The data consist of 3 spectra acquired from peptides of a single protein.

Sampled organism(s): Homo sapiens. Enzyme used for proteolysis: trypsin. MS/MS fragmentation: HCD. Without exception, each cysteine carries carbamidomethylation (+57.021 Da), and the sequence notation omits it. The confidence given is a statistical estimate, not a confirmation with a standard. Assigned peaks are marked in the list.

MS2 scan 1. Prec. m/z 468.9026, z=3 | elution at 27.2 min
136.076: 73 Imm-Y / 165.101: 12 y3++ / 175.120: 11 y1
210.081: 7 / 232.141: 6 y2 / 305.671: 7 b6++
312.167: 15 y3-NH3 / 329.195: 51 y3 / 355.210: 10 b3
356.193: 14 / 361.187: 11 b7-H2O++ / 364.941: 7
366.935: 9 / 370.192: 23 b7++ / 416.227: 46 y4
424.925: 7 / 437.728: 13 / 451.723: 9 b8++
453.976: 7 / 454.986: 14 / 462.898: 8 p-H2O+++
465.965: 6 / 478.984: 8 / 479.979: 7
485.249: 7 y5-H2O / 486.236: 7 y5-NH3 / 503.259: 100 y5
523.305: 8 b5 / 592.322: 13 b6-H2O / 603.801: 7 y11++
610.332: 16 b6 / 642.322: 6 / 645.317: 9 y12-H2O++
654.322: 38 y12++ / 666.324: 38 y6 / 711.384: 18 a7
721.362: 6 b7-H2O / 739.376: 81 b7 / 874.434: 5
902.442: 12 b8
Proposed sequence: PTRPASEYSSPGR
ID confidence: 0.99
Other possibilities: none

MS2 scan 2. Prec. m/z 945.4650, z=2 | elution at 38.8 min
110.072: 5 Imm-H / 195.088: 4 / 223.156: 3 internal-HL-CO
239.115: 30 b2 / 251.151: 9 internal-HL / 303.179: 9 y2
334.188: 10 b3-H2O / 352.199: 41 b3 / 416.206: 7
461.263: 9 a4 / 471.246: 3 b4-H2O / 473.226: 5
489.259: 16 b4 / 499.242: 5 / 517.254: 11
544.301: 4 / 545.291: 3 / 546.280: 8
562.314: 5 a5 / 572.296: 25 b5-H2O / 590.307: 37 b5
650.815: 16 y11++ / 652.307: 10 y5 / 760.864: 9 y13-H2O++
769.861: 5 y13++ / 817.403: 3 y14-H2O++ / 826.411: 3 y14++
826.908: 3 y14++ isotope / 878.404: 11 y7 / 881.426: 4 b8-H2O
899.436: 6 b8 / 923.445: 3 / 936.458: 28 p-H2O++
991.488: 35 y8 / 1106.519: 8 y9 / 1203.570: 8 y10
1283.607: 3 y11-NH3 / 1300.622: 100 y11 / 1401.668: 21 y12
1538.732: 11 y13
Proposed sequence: THLHTPPDLPEGYEQR
ID confidence: 0.99
Other possibilities: none

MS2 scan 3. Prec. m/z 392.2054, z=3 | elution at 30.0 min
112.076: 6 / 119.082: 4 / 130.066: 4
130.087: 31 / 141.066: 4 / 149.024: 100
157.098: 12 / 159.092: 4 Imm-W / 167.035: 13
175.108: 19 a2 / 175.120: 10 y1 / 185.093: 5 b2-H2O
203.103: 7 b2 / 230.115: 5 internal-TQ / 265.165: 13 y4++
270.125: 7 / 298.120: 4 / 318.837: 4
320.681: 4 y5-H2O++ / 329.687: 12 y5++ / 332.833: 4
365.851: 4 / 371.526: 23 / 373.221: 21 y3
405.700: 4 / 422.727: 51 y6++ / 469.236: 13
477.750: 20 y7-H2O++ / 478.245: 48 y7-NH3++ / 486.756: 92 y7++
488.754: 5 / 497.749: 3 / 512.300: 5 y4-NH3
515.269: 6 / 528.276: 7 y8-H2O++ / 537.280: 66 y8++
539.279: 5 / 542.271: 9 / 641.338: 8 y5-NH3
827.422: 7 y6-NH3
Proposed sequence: TTQWERPTR
ID confidence: 0.99
Other possibilities: none

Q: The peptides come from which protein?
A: E3 ubiquitin-protein ligase SMURF2 (SMURF2, Q9HAU4).

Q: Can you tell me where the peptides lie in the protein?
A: TTQWERPTR (182-190), PTRPASEYSSPGR (188-200), THLHTPPDLPEGYEQR (245-260).

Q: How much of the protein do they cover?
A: 5% of the sequence (35 out of 748 residues).